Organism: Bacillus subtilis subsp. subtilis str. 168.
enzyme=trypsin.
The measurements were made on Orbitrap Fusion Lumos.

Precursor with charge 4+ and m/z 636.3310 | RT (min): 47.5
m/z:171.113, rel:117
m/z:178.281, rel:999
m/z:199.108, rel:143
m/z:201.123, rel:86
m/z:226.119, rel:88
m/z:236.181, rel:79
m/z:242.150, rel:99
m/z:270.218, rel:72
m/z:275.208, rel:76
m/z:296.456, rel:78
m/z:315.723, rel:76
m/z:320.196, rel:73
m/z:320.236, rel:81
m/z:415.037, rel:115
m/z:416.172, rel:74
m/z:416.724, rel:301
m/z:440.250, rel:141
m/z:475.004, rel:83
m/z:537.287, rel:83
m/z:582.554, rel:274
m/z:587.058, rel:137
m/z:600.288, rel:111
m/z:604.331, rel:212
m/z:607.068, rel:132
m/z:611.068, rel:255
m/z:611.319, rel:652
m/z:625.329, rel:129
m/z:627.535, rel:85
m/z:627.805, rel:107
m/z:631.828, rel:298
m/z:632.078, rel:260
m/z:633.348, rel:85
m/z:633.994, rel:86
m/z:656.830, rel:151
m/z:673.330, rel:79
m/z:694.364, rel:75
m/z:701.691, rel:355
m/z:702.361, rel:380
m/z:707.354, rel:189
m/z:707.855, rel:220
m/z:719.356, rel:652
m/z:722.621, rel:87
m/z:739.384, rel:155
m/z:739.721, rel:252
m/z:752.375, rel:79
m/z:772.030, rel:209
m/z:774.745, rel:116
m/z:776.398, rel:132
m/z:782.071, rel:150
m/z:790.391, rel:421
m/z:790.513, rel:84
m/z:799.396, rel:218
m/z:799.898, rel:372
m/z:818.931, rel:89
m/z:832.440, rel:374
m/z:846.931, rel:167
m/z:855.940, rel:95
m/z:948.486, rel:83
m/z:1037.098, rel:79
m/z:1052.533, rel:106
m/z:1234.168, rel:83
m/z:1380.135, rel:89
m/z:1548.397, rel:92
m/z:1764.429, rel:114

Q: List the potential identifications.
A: TPQIGFTETSHITPSILDEEAKK
Reliability: 99%
Alternative assignments: n/a

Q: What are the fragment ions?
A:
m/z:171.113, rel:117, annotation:a2
m/z:178.281, rel:999, annotation:?
m/z:199.108, rel:143, annotation:b2
m/z:201.123, rel:86, annotation:internal SI
m/z:226.119, rel:88, annotation:internal PQ
m/z:236.181, rel:79, annotation:?
m/z:242.150, rel:99, annotation:internal QI
m/z:270.218, rel:72, annotation:?
m/z:275.208, rel:76, annotation:y2
m/z:296.456, rel:78, annotation:?
m/z:315.723, rel:76, annotation:?
m/z:320.196, rel:73, annotation:?
m/z:320.236, rel:81, annotation:?
m/z:415.037, rel:115, annotation:?
m/z:416.172, rel:74, annotation:?
m/z:416.724, rel:301, annotation:y7^2+
m/z:440.250, rel:141, annotation:b4
m/z:475.004, rel:83, annotation:?
m/z:537.287, rel:83, annotation:?
m/z:582.554, rel:274, annotation:?
m/z:587.058, rel:137, annotation:?
m/z:600.288, rel:111, annotation:b11^2+
m/z:604.331, rel:212, annotation:y5
m/z:607.068, rel:132, annotation:?
m/z:611.068, rel:255, annotation:y22^4+
m/z:611.319, rel:652, annotation:y22^4+ M+1
m/z:625.329, rel:129, annotation:?
m/z:627.535, rel:85, annotation:?
m/z:627.805, rel:107, annotation:?
m/z:631.828, rel:298, annotation:prec-H2O^4+
m/z:632.078, rel:260, annotation:prec-NH3^4+
m/z:633.348, rel:85, annotation:?
m/z:633.994, rel:86, annotation:?
m/z:656.830, rel:151, annotation:b12^2+
m/z:673.330, rel:79, annotation:?
m/z:694.364, rel:75, annotation:?
m/z:701.691, rel:355, annotation:y19^3+
m/z:702.361, rel:380, annotation:?
m/z:707.354, rel:189, annotation:b13^2+
m/z:707.855, rel:220, annotation:b13^2+ M+1
m/z:719.356, rel:652, annotation:y6
m/z:722.621, rel:87, annotation:?
m/z:739.384, rel:155, annotation:y20^3+
m/z:739.721, rel:252, annotation:y20^3+ M+1
m/z:752.375, rel:79, annotation:?
m/z:772.030, rel:209, annotation:?
m/z:774.745, rel:116, annotation:?
m/z:776.398, rel:132, annotation:?
m/z:782.071, rel:150, annotation:y21^3+
m/z:790.391, rel:421, annotation:b15-H2O^2+
m/z:790.513, rel:84, annotation:?
m/z:799.396, rel:218, annotation:b15^2+
m/z:799.898, rel:372, annotation:b15^2+ M+1
m/z:818.931, rel:89, annotation:?
m/z:832.440, rel:374, annotation:y7
m/z:846.931, rel:167, annotation:b16-H2O^2+
m/z:855.940, rel:95, annotation:b16^2+
m/z:948.486, rel:83, annotation:?
m/z:1037.098, rel:79, annotation:?
m/z:1052.533, rel:106, annotation:?
m/z:1234.168, rel:83, annotation:?
m/z:1380.135, rel:89, annotation:?
m/z:1548.397, rel:92, annotation:?
m/z:1764.429, rel:114, annotation:?